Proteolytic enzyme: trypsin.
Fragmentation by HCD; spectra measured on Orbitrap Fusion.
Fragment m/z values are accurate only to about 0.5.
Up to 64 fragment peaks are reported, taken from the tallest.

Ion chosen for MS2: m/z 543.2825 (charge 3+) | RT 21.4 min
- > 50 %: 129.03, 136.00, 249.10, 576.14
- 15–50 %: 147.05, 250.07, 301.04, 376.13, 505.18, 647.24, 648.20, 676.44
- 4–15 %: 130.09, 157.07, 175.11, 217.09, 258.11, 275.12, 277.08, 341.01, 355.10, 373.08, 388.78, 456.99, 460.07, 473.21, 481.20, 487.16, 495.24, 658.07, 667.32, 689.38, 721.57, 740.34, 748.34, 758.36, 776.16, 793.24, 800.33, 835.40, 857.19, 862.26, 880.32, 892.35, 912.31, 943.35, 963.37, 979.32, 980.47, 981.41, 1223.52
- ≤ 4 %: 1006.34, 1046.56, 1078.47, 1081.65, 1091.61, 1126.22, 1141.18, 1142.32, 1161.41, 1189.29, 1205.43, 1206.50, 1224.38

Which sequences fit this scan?
YIKPFSGSTAAETQK
Estimated confidence: confident
Alternative assignments: -

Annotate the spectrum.
y1-H2O at 129.03; imm. Y at 136.00; y1 at 147.05; a2 at 249.10; y2-NH3 at 258.11; y2 at 275.12; b2 at 277.08; y3 at 376.13; y10-H2O++ at 481.20; y4-H2O at 487.16; y4 at 505.18; y5 at 576.14; y6 at 647.24; y6 isotope at 648.20; y13-H2O++ at 667.32; y13++ at 676.44; y7 at 748.34; b7 at 793.24; y8 at 835.40; b8 at 880.32; y9 at 892.35; b9-H2O at 963.37; y10 at 979.32; b9 at 981.41; y12-H2O at 1205.43; y12-H2O isotope at 1206.50; y12 at 1223.52; y12 isotope at 1224.38

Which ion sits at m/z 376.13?
Identity of m/z 376.13: y3 - the last 3 residues (TQK), charge 1+.